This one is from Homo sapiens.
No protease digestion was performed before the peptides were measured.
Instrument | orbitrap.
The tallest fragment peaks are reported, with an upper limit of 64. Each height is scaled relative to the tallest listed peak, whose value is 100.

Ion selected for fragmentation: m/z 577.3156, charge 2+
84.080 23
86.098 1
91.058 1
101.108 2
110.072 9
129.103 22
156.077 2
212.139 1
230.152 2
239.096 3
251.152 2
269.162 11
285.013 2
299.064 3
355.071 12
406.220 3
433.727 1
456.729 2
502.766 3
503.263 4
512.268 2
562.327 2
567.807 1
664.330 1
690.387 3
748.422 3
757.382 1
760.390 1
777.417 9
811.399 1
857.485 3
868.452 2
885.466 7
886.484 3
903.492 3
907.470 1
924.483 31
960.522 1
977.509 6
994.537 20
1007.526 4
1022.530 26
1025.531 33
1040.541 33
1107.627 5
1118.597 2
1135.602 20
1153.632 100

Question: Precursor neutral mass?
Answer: The m/z less the proton mass (1.00728), all multiplied by 2, is 1152.617 Da.

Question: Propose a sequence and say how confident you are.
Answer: KTFSQRHHL
Confidence in the match: 0.99
Next best: none found

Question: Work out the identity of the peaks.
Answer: {"1153.632": "p", "1025.531": "y8", "924.483": "y7", "1022.530": "b8", "84.080": "immonium K-NH3", "994.537": "a8", "269.162": "y2", "110.072": "immonium H", "777.417": "y6", "885.466": "b7", "1007.526": "y8-H2O", "503.263": "b8-NH3++", "690.387": "y5", "748.422": "b6", "502.766": "b8-H2O++", "857.485": "a7", "406.220": "y3", "230.152": "b2", "101.108": "a1", "251.152": "y2-H2O", "562.327": "y4", "868.452": "b7-NH3", "907.470": "y7-NH3", "86.098": "immonium L/I", "760.390": "y6-NH3", "212.139": "b2-H2O"}